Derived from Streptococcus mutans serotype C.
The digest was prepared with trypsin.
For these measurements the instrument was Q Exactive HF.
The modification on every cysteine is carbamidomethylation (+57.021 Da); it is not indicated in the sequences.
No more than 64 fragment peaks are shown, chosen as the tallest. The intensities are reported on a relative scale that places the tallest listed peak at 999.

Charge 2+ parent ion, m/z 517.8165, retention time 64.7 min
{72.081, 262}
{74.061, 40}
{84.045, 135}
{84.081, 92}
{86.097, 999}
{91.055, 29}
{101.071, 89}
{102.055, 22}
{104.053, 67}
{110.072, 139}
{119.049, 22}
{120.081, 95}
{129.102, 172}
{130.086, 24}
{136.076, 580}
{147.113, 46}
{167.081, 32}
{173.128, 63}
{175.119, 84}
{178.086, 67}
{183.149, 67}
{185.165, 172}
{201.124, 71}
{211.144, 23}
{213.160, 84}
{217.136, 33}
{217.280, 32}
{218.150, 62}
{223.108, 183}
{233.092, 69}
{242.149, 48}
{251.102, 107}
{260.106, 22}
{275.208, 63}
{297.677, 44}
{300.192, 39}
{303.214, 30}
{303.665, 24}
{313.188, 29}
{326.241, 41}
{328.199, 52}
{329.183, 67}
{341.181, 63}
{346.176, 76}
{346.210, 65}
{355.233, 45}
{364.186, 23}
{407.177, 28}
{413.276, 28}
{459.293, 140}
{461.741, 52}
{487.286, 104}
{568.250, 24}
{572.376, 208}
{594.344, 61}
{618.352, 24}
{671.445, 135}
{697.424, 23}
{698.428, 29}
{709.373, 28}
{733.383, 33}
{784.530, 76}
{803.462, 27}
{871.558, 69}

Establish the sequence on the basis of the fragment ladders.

The precursor at m/z 517.8165, charge 2+, has a neutral mass of 1033.618 Da.

y series, read from the C-terminus, beginning at water plus a proton (19.018):
y1 147.113: +128.095 = K
y2 218.150: +71.037 = A
y3 346.210: +128.060 = Q
y4 459.293: +113.083 = L/I
y5 572.376: +113.083 = L/I
y6 671.445: +99.069 = V
y7 784.530: +113.085 = L/I
y8 871.558: +87.028 = S
From the last y ion to the intact peptide (MH+): 163.07 = Y

Reading the b ions from the N-terminus, with a proton (1.007) as the start:
b2 251.102: +250.095 = a gap that could be S + Y
b3 364.186: +113.084 = L/I

The match is YSLVILQAK (calculated mass 1033.617 Da). The mass differences alone cannot distinguish L from I.

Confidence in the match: secure, 99%
Fragment assignments: imm V at 72.081, imm Q-NH3 at 84.045, imm K-NH3 at 84.081, imm L/I at 86.097, imm Q at 101.071, y1-H2O at 129.102, y1-NH3 at 130.086, imm Y at 136.076, y1 at 147.113, int LV-CO at 185.165, y2-NH3 at 201.124, int LV at 213.160, y2 at 218.150, a2 at 223.108, b2-H2O at 233.092, int LQ at 242.149, b2 at 251.102, int SLV at 300.192, int LQA at 313.188, int LVI at 326.241, y3-H2O at 328.199, y3-NH3 at 329.183, b3-H2O at 346.176, y3 at 346.210, int ILQ at 355.233, b3 at 364.186, int SLVI at 413.276, y4 at 459.293, y5 at 572.376, y6 at 671.445, y7 at 784.530, y8 at 871.558